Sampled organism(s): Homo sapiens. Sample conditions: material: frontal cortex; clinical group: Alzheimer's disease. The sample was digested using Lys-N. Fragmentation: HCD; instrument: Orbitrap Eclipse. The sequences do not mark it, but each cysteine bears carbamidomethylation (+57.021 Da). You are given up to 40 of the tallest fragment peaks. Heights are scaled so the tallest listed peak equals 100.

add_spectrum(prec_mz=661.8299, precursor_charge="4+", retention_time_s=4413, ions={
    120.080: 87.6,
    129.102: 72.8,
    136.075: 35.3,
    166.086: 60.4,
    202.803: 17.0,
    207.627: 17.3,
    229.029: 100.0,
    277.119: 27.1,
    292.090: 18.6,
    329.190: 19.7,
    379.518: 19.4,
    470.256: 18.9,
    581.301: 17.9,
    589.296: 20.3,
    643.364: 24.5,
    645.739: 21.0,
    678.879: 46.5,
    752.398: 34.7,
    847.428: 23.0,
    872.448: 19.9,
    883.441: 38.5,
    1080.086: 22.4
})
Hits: {"KRPQRATSNVFAM[+15.9949]FDQSQIQEF": "60%", "none of these": "40%"}
Measured neutral mass: 2643.290 Da
Peak annotations: 166.086: y1 | 643.364: b11 2+ | 678.879: b12 2+ | 752.398: b13 2+ | 883.441: b15 2+ | 589.296: b15 3+ | 277.119: y2-H2O | 329.190: int. RAT | 120.080: imm F